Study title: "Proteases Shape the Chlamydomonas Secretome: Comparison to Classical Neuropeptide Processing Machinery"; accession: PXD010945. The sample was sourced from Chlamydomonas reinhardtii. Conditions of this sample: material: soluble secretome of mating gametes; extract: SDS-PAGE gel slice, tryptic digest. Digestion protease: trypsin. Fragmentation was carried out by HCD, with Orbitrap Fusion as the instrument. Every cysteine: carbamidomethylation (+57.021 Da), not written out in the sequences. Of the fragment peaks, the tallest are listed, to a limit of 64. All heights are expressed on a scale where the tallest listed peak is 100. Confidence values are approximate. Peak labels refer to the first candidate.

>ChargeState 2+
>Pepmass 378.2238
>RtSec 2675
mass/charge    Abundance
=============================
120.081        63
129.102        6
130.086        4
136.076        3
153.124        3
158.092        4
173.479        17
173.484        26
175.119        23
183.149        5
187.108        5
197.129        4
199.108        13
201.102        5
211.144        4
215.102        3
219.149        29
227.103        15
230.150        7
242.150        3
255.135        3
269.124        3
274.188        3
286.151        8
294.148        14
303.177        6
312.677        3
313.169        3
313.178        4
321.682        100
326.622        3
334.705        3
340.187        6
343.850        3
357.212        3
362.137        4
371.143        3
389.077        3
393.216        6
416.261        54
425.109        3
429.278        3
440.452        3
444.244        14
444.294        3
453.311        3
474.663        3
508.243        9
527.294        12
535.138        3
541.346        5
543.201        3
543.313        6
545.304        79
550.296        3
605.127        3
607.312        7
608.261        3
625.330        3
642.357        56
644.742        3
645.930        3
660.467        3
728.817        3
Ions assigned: {"y1 +R": 175.119, "y2 +V": 274.188, "y4 +AA": 416.261, "y5 +E": 545.304, "y6 +P": 642.357, "y6^2": 321.682, "b2 +LP": 211.144, "b3 +E": 340.187, "y1-17": 158.092, "y5-18": 527.294, "y6-17": 625.330, "y6-18^2": 312.677, "y6-17^2": 313.169, "b4-18": 393.216, "a2": 183.149, "internal PE-28": 199.108, "internal PE": 227.103, "internal AAV": 242.150}
Top hit: LPEAAVR
P(correct): 0.99
Mods: none
Elemental formula: C33H58N10O10
Mass error: -0.9 ppm
Explained intensity: 55%
Backbone bonds with an ion: 5 of 6
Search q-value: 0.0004